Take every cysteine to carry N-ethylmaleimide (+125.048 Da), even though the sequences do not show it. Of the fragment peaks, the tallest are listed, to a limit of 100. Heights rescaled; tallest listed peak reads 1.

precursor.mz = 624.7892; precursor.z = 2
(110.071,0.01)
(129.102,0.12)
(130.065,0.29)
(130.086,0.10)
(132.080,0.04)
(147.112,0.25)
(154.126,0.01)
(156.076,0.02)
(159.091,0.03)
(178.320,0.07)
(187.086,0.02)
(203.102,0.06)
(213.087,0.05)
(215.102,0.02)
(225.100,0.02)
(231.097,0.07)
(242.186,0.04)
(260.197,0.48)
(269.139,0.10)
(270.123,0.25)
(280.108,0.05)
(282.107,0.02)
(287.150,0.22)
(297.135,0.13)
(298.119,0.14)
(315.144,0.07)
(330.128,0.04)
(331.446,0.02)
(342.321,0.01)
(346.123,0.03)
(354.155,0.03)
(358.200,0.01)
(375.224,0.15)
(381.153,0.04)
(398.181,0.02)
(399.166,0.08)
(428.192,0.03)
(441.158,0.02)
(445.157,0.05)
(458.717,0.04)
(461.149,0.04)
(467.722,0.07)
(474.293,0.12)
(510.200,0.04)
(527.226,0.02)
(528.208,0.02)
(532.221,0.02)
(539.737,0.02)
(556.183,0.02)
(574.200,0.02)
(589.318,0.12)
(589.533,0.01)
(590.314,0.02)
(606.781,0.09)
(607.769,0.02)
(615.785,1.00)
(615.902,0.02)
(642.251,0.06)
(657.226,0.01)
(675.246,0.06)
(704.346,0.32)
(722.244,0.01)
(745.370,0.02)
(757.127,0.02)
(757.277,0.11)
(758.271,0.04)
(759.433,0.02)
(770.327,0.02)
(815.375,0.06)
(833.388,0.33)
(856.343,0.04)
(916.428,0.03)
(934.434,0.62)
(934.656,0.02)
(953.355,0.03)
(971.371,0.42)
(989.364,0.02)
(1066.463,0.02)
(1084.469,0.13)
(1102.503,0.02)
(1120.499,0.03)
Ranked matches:
1. QWTEDDVDIK (confidence 0.99)
Mods: none | Precursor mass error: -2.5 ppm | Matched intensity: 76% | Backbone bonds with an ion: 8 of 9 | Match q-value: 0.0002 | Measured neutral mass: 1247.564 Da | Residues the ladder does not order: Q1-W2
Identified fragments: 129.102 y1-H2O, 130.086 y1-NH3, 147.112 y1, 159.091 Imm-W, 203.102 int(TE-CO), 213.087 int(TE-H2O), 215.102 int(DV), 231.097 int(TE), 242.186 y2-H2O, 260.197 y2, 287.150 a2, 297.135 b2-H2O, 298.119 b2-NH3, 315.144 b2, 330.128 int(DDV), 346.123 int(TED), 358.200 y3-NH3, 375.224 y3, 398.181 b3-H2O, 399.166 b3-NH3, 445.157 int(DDVD), 458.717 y8-H2O²⁺, 461.149 int(TEDD), 467.722 y8²⁺, 474.293 y4, 527.226 b4-H2O, 528.208 b4-NH3, 589.318 y5, 615.785 parent-H2O²⁺, 642.251 b5-H2O, 704.346 y6, 757.277 b6-H2O, 815.375 y7-H2O, 833.388 y7, 856.343 b7-H2O, 916.428 y8-H2O, 934.434 y8, 971.371 b8-H2O, 1102.503 y9-H2O

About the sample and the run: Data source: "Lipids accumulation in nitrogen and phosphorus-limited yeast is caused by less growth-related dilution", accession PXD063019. The study's record names Yarrowia lipolytica and Rhodotorula toruloides. The sample: strain: IFO0880; material: cells; method: label-free data-dependent acquisition, Orbitrap Fusion Lumos. Digested with trypsin. Acquired with HCD fragmentation.